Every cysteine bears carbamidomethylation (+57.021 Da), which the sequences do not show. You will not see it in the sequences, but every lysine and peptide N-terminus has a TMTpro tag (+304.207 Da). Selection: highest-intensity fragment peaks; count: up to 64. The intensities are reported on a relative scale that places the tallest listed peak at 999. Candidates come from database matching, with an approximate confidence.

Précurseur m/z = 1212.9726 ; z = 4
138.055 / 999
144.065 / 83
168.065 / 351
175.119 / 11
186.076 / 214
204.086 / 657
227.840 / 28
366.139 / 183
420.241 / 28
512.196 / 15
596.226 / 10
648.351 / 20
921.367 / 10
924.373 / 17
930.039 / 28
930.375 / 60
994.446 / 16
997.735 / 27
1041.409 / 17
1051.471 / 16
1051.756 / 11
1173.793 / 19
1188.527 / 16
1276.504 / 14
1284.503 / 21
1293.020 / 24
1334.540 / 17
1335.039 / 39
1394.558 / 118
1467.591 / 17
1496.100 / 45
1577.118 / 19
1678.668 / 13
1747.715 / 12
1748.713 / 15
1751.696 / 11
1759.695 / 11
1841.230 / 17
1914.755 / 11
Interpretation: DVECGEGHFCHDNQTCCR, glycosylated (about 2264 Da of glycan, composition uncertain)
Match probability: 0.90
Explained peaks:
138.055 / 999 <HexNAc fragment oxonium>
144.065 / 83 <HexNAc fragment oxonium>
168.065 / 351 <HexNAc-2H2O oxonium>
175.119 / 11 <y1>
186.076 / 214 <HexNAc-H2O oxonium>
204.086 / 657 <HexNAc oxonium>
227.840 / 28 <?>
366.139 / 183 <HexHexNAc oxonium>
420.241 / 28 <b1>
512.196 / 15 <HexHexNAcFuc oxonium>
596.226 / 10 <y4>
648.351 / 20 <b3>
921.367 / 10 <?>
924.373 / 17 <?>
930.039 / 28 <Y1³⁺>
930.375 / 60 <Y1³⁺ 13C>
994.446 / 16 <b6>
997.735 / 27 <Y2³⁺>
1041.409 / 17 <?>
1051.471 / 16 <b7>
1051.756 / 11 <Y3³⁺>
1173.793 / 19 <?>
1188.527 / 16 <b8>
1276.504 / 14 <?>
1284.503 / 21 <?>
1293.020 / 24 <Y0²⁺>
1334.540 / 17 <?>
1335.039 / 39 <?>
1394.558 / 118 <Y1²⁺>
1467.591 / 17 <Y1+Fuc²⁺>
1496.100 / 45 <Y2²⁺>
1577.118 / 19 <Y3²⁺>
1678.668 / 13 <?>
1747.715 / 12 <b12>
1748.713 / 15 <b12 13C>
1751.696 / 11 <?>
1759.695 / 11 <?>
1841.230 / 17 <?>
1914.755 / 11 <?>

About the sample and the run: Sample organism: Homo sapiens. Experimental condition: method: TMTpro 18-plex, Orbitrap HCD MS2. The digesting enzyme was trypsin. Fragmentation was done with HCD.